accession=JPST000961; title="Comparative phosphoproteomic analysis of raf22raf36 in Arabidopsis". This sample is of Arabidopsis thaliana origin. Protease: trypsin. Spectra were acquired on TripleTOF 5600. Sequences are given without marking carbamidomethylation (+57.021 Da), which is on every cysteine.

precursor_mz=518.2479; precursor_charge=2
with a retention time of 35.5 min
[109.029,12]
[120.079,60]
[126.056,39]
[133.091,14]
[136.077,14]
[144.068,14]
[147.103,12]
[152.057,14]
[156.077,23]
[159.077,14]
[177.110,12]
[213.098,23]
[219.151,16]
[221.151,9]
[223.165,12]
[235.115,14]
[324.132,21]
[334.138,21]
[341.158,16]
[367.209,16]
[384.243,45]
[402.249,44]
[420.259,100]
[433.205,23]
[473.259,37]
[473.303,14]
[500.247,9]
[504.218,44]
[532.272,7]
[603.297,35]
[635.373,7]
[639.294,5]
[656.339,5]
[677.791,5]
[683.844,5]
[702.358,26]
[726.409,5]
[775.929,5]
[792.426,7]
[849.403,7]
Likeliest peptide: DAFVVYQGH [99%]
Molecular formula: C48H66N12O14
Intensity explained: 40%
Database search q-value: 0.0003
Peptide ends: one end was not made by the enzyme
Order not fixed by the main ion series: D1-F3
Peaks accounted for: 120.08 = imm. F | 504.22 = y4+ | 603.30 = y5+ | 702.36 = y6+ | 433.21 = b4+ | 156.08 = y1+ | 213.10 = y2+ | 334.14 = b3+ | 324.13 = y3-NH3+ | 341.16 = y3+ | 136.08 = imm. Y | 159.08 = a2+ | 532.27 = b5+